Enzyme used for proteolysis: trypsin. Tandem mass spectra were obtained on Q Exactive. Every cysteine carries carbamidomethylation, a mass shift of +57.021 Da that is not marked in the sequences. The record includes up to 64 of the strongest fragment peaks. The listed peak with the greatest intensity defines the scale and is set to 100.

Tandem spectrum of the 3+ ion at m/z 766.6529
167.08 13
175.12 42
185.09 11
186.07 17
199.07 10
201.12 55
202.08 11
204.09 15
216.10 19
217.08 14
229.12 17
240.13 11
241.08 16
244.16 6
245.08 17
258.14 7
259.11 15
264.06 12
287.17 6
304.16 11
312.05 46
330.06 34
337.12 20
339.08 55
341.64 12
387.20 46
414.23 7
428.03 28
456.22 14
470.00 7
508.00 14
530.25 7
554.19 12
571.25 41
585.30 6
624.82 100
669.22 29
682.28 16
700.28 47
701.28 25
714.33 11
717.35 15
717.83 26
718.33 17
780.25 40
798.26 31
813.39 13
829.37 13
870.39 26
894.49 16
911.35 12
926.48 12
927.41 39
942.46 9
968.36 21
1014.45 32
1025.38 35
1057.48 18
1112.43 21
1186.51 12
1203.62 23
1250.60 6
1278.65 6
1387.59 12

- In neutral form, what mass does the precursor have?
  2296.937 Da, where the mass equals 3 times (m/z − 1.00728).

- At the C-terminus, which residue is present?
  R = arginine.

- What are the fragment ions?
  175.12 -> y1; 387.20 -> y3; 554.19 -> y4; 669.22 -> y5; 798.26 -> y6; 911.35 -> y7; 968.36 -> y8; 1025.38 -> y9; 1112.43 -> y10; 229.12 -> b2; 414.23 -> b4; 813.39 -> b8; 942.46 -> b9; 1057.48 -> b10; 1186.51 -> b11; 1387.59 -> b14; 456.22 -> y4-H3PO4; 571.25 -> y5-H3PO4; 700.28 -> y6-H3PO4; 780.25 -> y6-H2O; 870.39 -> y8-H3PO4; 927.41 -> y9-H3PO4; 1014.45 -> y10-H3PO4; 201.12 -> a2; 167.08 -> int PS-H2O; 185.09 -> int PS; 199.07 -> int ES-H2O; 202.08 -> int SGG; 216.10 -> int SQ; 217.08 -> int ES; 245.08 -> int ED

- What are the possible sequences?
  DLKGPSSQEDESGGIEDS(ph)PDR [99%]

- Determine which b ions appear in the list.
  b2, b4, b8, b9, b10, b11 and b14.

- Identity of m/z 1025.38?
  m/z 1025.38 = y9; the last 9 residues (GGIEDSPDR), charge 1+.

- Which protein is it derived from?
  Band 4.1-like protein 1 (Epb41l1, Q9WTP0, Rattus norvegicus), residues 660 to 680.

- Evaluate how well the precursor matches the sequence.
  Calculated m/z 766.6517 implies an error of +1.6 ppm.